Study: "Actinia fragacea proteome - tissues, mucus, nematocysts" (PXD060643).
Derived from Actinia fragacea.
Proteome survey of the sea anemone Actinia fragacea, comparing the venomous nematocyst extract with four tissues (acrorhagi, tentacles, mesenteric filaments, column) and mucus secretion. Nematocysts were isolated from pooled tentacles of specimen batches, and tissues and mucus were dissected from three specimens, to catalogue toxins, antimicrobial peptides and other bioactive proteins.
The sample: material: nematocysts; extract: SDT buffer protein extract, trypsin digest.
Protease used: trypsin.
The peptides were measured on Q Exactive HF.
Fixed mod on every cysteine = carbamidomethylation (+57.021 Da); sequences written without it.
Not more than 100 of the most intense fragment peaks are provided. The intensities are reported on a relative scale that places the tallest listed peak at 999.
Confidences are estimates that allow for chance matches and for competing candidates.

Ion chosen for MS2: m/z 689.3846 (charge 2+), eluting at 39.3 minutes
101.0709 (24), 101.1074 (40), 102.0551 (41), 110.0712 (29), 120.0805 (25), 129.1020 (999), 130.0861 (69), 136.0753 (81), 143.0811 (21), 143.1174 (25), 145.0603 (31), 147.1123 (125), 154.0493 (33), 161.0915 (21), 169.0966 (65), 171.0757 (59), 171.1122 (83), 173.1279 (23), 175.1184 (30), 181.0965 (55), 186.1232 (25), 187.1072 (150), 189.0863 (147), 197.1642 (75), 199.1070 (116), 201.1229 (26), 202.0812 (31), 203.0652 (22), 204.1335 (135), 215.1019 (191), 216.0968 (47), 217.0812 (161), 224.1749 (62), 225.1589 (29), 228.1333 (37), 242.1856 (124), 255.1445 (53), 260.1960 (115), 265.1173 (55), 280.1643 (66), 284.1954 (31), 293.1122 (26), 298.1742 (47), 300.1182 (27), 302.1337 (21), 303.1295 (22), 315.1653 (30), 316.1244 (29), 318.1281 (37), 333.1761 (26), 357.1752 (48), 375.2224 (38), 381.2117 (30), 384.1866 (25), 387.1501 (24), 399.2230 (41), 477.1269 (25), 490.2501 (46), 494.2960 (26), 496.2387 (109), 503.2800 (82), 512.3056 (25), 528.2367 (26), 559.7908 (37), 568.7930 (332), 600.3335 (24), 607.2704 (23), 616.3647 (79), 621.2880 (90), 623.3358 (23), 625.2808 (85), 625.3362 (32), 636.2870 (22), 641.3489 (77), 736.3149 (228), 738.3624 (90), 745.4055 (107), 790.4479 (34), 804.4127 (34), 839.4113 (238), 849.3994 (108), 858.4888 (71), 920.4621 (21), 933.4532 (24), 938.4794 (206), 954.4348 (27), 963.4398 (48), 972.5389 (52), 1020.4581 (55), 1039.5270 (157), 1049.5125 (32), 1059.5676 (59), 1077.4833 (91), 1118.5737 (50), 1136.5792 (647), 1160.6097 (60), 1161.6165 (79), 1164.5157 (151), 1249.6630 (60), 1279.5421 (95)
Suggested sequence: KLPTVTLEYEGK, near certain, 99%
Monoisotopic mass: 1376.7551 Da
Precursor error: -0.4 ppm
Matched intensity: 53%
From protein: Chloride intracellular channel exc-4-like (LOC116305270, A0A6P8IYY3)
Precursor neutral mass: 1376.755 Da
Stretches of unproven order: none
Explained peaks:
101.1074 → a1
102.0551 → Imm-E
129.1020 → y1-18
130.0861 → y1-17
136.0753 → Imm-Y
147.1123 → y1
186.1232 → y2-18
187.1072 → y2-17
204.1335 → y2
224.1749 → b2-18
225.1589 → b2-17
242.1856 → b2
280.1643 → internal PTV-18
298.1742 → internal PTV
315.1653 → y3-18
333.1761 → y3
399.2230 → internal PTVT
496.2387 → y4
512.3056 → internal PTVTL
559.7908 → y10-18^2
568.7930 → y10^2
607.2704 → y5-18
625.2808 → y5
625.3362 → y11^2
641.3489 → internal PTVTLE
738.3624 → y6
839.4113 → y7
920.4621 → y8-18
938.4794 → y8
1039.5270 → y9
1118.5737 → y10-18
1136.5792 → y10
1249.6630 → y11